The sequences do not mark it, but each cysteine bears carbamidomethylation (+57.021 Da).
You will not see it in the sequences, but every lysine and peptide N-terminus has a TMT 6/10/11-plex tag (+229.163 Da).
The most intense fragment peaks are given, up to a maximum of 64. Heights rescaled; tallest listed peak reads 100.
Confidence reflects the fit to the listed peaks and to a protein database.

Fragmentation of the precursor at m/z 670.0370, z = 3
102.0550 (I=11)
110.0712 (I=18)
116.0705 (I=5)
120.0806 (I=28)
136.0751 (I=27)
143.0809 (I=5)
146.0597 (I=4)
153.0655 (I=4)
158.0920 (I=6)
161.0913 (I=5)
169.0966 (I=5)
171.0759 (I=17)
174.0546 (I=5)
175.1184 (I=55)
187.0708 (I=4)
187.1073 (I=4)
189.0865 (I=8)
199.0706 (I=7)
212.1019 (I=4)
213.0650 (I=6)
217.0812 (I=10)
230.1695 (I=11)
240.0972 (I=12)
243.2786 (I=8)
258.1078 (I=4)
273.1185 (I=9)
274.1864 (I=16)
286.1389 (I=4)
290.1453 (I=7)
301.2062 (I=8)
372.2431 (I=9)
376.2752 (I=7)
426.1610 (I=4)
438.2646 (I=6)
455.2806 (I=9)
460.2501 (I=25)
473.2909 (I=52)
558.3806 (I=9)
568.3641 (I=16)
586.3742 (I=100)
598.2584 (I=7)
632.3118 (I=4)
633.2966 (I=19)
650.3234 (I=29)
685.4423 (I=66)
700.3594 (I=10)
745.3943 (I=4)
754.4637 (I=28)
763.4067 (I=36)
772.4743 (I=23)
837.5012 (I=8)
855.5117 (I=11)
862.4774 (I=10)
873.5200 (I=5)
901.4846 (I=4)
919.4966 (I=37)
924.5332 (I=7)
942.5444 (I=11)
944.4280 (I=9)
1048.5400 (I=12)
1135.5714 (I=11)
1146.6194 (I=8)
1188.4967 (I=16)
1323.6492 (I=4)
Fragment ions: 586.3742 b4 | 685.4423 b5 | 175.1184 y1 | 473.2909 b3 | 919.4966 y8 | 763.4067 y6 | 650.3234 y5 | 754.4637 b6-H2O | 460.2501 y4 | 772.4743 b6 | 633.2966 y5-NH3 | 171.0759 internal ST-H2O | 568.3641 b4-H2O | 1048.5400 y9 | 1135.5714 y10 | 102.0550 E immonium | 855.5117 b7-H2O | 230.1695 intact tag | 942.5444 b8-H2O | 217.0812 internal SE | 862.4774 y7 | 455.2806 b3-H2O | 558.3806 a4 | 273.1185 y2-NH3 | 372.2431 b2 | 189.0865 internal ST | 301.2062 b1 | 1146.6194 b10 | 199.0706 internal SE-H2O | 290.1453 y2 | 158.0920 y1-NH3 | 169.0966 internal VS-H2O | 873.5200 b7 | 161.0913 internal ST-CO | 187.0708 internal EG | 1323.6492 y12 | 632.3118 y5-H2O | 745.3943 y6-H2O | 187.1073 internal VS | 286.1389 internal EGV | 901.4846 y8-H2O
Sequence: AATIVSTSEGVIW(+3.99)GLDR (90%)
Modified residues: oxidation to kynurenine on W13
Elemental formula: C85[13C]4H147N22[15N]O29
Precursor error: +2.6 ppm
Intensity explained: 77%
Backbone bonds with an ion: 15 of 16
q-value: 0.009
From protein: cAMP-dependent protein kinase type II regulatory subunit (NEMVEDRAFT_v1g169332, A7SDH8)
Residues: 211-227
Taxon: Nematostella vectensis
Precursor neutral mass: 2007.089 Da
Residues whose order the peaks leave open: G14-L15

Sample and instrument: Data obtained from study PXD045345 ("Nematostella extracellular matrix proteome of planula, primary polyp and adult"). Species: Nematostella vectensis. The sample: material: decellularized mesoglea (extracellular matrix). enzyme=trypsin. Instrument for these spectra: Q Exactive.